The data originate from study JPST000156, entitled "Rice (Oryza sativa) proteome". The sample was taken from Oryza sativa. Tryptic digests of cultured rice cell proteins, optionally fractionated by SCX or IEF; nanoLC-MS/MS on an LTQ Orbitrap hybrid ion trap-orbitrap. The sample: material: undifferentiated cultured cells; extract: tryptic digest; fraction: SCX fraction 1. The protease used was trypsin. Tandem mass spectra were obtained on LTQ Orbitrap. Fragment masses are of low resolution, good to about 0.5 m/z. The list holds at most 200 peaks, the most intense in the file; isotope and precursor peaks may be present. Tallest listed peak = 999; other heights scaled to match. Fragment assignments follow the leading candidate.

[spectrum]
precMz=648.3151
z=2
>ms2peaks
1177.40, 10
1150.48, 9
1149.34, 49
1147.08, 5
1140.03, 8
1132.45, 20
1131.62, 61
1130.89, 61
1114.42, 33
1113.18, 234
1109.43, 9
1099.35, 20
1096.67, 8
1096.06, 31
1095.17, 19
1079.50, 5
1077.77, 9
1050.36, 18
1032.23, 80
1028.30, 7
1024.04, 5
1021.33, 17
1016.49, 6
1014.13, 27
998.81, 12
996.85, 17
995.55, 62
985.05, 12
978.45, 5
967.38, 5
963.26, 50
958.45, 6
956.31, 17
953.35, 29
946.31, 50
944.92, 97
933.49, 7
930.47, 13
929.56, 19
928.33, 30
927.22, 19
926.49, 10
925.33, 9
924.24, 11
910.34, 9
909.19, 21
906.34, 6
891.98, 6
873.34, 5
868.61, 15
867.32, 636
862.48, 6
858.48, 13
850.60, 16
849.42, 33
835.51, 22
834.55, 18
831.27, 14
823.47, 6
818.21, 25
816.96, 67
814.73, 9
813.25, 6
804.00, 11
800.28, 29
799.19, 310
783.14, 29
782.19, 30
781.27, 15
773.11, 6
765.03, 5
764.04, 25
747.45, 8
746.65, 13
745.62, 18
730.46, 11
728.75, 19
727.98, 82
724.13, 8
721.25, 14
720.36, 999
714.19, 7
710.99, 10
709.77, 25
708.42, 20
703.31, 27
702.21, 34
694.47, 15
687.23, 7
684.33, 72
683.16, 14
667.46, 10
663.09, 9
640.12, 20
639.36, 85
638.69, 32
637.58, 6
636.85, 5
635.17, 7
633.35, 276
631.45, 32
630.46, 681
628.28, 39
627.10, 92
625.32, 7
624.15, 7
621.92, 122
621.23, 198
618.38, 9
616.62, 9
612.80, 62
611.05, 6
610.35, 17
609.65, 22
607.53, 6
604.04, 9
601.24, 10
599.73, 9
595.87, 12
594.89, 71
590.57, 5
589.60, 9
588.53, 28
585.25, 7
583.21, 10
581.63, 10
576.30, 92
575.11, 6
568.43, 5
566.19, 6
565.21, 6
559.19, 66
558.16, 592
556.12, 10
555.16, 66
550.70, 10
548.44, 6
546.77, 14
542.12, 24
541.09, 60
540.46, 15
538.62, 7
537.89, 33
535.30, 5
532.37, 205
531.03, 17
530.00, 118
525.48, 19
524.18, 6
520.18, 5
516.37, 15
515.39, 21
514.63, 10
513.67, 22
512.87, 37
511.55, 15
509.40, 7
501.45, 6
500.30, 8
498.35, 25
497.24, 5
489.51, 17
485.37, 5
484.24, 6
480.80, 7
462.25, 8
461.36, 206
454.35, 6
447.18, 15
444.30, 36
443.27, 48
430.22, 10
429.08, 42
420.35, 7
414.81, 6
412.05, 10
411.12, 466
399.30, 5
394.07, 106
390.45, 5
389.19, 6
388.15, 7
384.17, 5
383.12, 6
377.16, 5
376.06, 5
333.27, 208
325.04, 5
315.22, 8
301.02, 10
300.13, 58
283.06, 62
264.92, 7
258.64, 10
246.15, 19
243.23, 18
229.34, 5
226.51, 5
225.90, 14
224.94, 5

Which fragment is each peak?
333.27 y3 +SVK
461.36 y4 +Q
532.37 y5 +A
633.35 y6 +T
720.36 y7 +S
867.32 y8 +F
995.55 y9 +Q
498.35 y9^2
576.30 b5
835.51 b8 +STA
443.27 y4-H2O
515.39 y5-NH3
849.42 y8-H2O
283.06 b3-H2O
411.12 b4-H2O
558.16 b5-H2O
1131.62 b11-H2O
639.36 parent-H2O^2
412.05 b4-H2O isotope
462.25 y4 isotope
721.25 y7 isotope
850.60 y8-H2O isotope

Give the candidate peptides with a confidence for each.
#1 EGNQFSTAQSVK 99%

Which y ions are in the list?
y3, y4, y5, y6, y7, y8 and y9.

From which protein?
Os02g0723300 protein (Os02g0723300, B7F9H3), residues 166 to 177 (other genes whose proteins hold it: 2).

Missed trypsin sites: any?
There are none.